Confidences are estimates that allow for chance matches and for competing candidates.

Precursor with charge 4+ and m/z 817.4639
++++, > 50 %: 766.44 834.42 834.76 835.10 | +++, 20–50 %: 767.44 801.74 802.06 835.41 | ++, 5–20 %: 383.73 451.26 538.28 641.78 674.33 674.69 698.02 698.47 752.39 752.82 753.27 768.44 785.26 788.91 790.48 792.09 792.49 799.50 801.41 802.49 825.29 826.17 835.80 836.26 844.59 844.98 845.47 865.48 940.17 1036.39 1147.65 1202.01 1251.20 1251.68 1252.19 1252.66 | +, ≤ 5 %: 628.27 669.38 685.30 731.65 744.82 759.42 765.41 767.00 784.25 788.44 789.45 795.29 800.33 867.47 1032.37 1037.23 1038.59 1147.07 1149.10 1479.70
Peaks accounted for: [(451.26, "y1"), (538.28, "y2"), (669.38, "y3"), (766.44, "y4"), (383.73, "y4 2+"), (865.48, "y5"), (790.48, "y11 2+"), (844.59, "b10 2+"), (674.69, "b13 3+"), (698.47, "b14 3+"), (752.82, "b15 3+"), (801.74, "b16 3+"), (1251.68, "b17 2+"), (834.76, "b17 3+")]
Candidate: [TMTpro]-IYWGTATTGK[TMTpro]PHVAYFVPMSK[TMTpro]
How sure: near certain
Formula: C136[13C]21H239N29[15N]6O37S | Monoisotopic mass: 3265.8143 Da | Intensity explained: 37% | Bond coverage: 9 of 20 | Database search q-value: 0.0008 | Organism: Homo sapiens | Precursor neutral mass: 3265.826 Da

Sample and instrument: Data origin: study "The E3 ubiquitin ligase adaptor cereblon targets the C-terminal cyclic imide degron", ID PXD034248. Origin (species): Homo sapiens. Digestion of the proteins employed trypsin. Fragmentation was done with CID. MS2 resolution: low (0.5 m/z tolerance).